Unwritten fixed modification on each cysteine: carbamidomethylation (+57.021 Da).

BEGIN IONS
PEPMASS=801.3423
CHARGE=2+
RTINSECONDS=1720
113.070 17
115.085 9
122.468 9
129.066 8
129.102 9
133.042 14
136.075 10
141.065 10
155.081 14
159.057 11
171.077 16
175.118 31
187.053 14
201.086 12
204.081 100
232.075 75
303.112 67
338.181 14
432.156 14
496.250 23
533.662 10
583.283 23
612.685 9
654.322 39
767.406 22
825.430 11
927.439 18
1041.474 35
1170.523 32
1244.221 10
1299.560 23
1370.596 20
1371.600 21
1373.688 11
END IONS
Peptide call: CAAEENCLASSAYR (confident)
Modified residues: only the fixed ones; Chemical formula: C63H100N20O25S2; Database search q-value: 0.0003; Protein: Protein-lysine 6-oxidase (Lox, P16636); Protein positions: 232-245; Neutral mass: 1600.670 Da
Marked peaks:
133.042,a1
136.075,immonium Y
175.118,y1
201.086,int(AE)
204.081,a2
232.075,b2
303.112,b3
338.181,y2
432.156,b4
496.250,y4
583.283,y5
654.322,y6
767.406,y7
927.439,y8
1041.474,y9
1170.523,y10
1299.560,y11
1370.596,y12
1371.600,y12+i

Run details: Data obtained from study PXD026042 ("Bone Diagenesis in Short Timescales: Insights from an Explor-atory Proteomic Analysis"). The sample was prepared from Rattus rattus. Experimental condition: material: limb bone; extract: acid-insoluble guanidine hydrochloride extract. The digestion used trypsin. Data were collected on Q Exactive HF.